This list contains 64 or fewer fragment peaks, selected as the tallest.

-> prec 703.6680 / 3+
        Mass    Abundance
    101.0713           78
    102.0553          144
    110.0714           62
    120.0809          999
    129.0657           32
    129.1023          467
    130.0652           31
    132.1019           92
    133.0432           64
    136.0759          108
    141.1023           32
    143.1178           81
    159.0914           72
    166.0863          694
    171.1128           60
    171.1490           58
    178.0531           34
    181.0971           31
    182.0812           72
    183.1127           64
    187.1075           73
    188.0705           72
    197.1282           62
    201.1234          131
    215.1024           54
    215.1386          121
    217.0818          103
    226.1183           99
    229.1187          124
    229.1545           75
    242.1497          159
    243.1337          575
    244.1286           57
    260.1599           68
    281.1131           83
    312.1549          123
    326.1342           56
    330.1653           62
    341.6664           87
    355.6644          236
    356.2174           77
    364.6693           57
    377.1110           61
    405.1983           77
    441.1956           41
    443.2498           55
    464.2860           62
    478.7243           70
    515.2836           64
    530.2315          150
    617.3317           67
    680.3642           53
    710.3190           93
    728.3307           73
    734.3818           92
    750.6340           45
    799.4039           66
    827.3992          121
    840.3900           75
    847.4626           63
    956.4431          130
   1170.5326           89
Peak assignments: 166.0863 -> y1 | 464.2860 -> y4 | 680.3642 -> y6 | 840.3900 -> y7 | 530.2315 -> b5 | 728.3307 -> b7 | 364.6693 -> b7²⁺ | 827.3992 -> b8 | 956.4431 -> b9 | 478.7243 -> b9²⁺ | 1170.5326 -> b11 | 710.3190 -> b7-H2O | 355.6644 -> b7-H2O²⁺ | 405.1983 -> b8-H2O²⁺ | 799.4039 -> a8 | 143.1178 -> int. GL-CO | 171.1128 -> int. GL | 183.1127 -> int. TV-H2O | 187.1075 -> int. VD-CO | 201.1234 -> int. TV | 215.1024 -> int. VD | 217.0818 -> int. TD | 229.1187 -> int. VE | 244.1286 -> int. DK | 312.1549 -> int. TVE-H2O | 330.1653 -> int. TVE | 377.1110 -> int. C(cam)TD | 102.0553 -> imm. E | 120.0809 -> imm. F | 133.0432 -> imm. C(cam)
Top candidate: DSRGNPTVEVDVC(cam)TDKGLF
Reliability: 0.99
Also possible: none in contention
Modifications: carbamidomethylation on C13
Formula: C88H141N25O33S
Error: -1.1 ppm
Explained intensity: 58%
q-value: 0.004
Measured neutral mass: 2107.982 Da
Order not fixed by the main ion series: D1-N5, P6-T7, V10-D11, T14-D15, K16-L18

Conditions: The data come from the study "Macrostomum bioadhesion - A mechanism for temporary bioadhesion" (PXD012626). Biological source: Macrostomum lignano. Footprint, tail tissue or PNA pull-down proteins reduced (DTT), alkylated (iodoacetamide), digested with trypsin, chymotrypsin, V8, LysC or LysN, ZipTip C18 cleanup; nano-HPLC C18 column coupled to Q Exactive. Recorded for this sample: strain: DV1; material: adhesive footprints. Protein digestion was performed with chymotrypsin. Data were collected with HCD fragmentation on Q Exactive.